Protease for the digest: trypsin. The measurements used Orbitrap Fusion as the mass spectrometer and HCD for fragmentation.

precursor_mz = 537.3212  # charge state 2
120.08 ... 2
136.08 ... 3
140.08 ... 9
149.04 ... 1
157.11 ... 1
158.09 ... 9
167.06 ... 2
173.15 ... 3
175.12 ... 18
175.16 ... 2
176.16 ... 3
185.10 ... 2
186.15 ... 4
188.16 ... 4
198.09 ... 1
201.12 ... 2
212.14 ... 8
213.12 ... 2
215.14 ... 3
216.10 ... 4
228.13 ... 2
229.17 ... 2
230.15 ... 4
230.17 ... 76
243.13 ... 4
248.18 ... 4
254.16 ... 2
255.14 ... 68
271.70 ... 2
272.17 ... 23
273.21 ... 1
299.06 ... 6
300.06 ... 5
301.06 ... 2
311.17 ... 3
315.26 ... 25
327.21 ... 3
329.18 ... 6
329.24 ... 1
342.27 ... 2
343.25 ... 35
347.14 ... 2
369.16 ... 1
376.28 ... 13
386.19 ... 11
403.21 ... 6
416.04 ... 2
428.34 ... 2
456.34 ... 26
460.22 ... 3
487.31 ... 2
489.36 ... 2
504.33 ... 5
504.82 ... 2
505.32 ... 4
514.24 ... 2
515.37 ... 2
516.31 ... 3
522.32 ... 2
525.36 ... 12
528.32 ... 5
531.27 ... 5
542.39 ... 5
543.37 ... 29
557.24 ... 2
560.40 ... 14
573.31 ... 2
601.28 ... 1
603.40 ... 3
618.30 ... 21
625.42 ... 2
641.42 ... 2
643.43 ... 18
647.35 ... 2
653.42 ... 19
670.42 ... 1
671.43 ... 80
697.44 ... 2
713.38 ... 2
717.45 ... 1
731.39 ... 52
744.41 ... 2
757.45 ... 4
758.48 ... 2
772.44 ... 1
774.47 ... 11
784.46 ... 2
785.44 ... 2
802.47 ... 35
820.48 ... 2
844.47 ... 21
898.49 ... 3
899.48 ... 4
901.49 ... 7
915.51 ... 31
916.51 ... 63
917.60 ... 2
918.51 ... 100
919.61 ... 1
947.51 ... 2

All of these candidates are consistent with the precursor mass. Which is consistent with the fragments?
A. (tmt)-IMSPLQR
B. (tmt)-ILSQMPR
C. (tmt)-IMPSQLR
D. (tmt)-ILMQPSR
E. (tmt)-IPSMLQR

Best fit: B

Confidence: confident
Peak annotations:
157.11  y1-H2O
158.09  y1-NH3
175.12  y1
198.09  internal SQ-H2O
201.12  internal LS
216.10  internal SQ
230.17  cleaved tag
254.16  y2-H2O
255.14  y2-NH3
272.17  y2
311.17  internal LSQ-H2O
315.26  a1
329.18  internal LSQ
343.25  b1
347.14  internal SQM
386.19  y3-NH3
403.21  y3
428.34  a2
456.34  b2
460.22  internal LSQM
514.24  y4-NH3
515.37  a3
525.36  b3-H2O
528.32  p-H2O²⁺
531.27  y4
543.37  b3
601.28  y5-NH3
618.30  y5
643.43  a4
653.42  b4-H2O
671.43  b4
713.38  y6-H2O
731.39  y6
774.47  a5
784.46  b5-H2O
785.44  b5-NH3
802.47  b5